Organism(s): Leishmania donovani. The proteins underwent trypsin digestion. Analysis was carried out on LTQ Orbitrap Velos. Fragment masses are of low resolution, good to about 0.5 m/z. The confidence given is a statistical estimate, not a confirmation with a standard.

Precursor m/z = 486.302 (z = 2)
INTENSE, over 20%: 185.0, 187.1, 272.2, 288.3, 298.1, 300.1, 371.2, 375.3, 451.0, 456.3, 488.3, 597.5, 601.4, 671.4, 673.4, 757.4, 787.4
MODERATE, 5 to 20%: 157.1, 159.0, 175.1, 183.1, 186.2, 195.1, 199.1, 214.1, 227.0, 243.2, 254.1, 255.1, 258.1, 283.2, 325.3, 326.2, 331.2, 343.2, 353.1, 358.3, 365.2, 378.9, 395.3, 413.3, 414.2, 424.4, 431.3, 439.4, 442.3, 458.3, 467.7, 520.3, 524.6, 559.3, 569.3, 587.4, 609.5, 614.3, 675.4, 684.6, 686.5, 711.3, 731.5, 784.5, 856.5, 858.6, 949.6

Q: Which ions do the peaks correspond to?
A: y7+ = 787.4 | y3+ = 375.3 | y4+ = 488.3 | b3+ = 300.1 | y5+ = 601.4 | b2+ = 185.0 | b6+ = 597.5 | b4+ = 371.2 | a3+ = 272.2 | a5+ = 456.3 | y2+ = 288.3 | y1+ = 175.1 | a2+ or y1-H2O+ = 157.1 | y8+ = 858.6 | b4-H2O+ = 353.1 | y3-NH3+ = 358.3

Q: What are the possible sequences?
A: LADALISIR (confident)

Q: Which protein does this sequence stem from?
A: Glycine cleavage system P protein (LdCL_260005300, A0A3S7WZG4), residues 884 to 892; number of other genes with the same peptide: 2.

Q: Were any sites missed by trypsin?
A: Count: 0.

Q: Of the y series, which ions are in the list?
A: y1, y2, y3, y4, y5, y7 and y8.

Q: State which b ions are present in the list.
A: b2, b3, b4 and b6.